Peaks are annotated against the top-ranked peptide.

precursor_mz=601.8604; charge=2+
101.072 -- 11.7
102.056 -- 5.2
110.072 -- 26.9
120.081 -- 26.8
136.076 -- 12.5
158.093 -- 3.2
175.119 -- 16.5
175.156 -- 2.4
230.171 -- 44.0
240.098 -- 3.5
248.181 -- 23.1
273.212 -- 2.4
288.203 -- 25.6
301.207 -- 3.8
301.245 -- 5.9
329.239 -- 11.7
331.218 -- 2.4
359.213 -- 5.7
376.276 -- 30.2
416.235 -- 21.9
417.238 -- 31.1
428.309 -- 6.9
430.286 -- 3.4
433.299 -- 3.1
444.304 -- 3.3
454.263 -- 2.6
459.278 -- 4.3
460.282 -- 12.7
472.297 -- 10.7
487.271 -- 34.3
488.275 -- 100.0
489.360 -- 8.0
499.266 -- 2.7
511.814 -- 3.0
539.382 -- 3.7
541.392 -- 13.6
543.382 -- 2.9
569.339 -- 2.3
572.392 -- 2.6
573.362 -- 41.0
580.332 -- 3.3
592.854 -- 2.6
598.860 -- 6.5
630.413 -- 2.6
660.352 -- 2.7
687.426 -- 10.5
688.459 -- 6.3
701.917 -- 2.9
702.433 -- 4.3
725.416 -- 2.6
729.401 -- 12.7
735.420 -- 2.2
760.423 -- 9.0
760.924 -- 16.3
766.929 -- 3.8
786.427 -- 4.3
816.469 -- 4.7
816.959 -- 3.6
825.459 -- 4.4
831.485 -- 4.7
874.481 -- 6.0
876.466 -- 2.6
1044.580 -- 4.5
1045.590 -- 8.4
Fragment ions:
F immonium	120.081
y1-NH3	158.093
y1	175.119
tag ion	230.171
a1	301.245
b1	329.239
b2	430.286
y4-NH3	499.266
precursor-H2O^2	592.854
b4	630.413
y6	660.352
b5	687.426
y8	874.481
Suggested sequence: [TMT6plex]-VTLSGPPFR
Est. probability: 0.90
Chemical formula: C53[13C]4H92N13[15N]O14; Calculated monoisotopic mass: 1201.7022 Da; Mass error: +3.4 ppm; Explained intensity: 20%; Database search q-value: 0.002; Protein: Ferric-chelate reductase 1 (Frrs1, A0A8I6A9S0); Residues: 88-96; Neutral mass: 1201.706 Da; Order taken from the database: P6-F8

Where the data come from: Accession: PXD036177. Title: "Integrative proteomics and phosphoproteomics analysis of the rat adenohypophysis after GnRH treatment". In terms of species, the sample is from Rattus norvegicus. Conditions of this sample: material: adenohypophysis; multiplexed conditions: negative control and GnRH (gonadorelin) treated. Digestion enzyme: trypsin. Acquired on Q Exactive HF with HCD.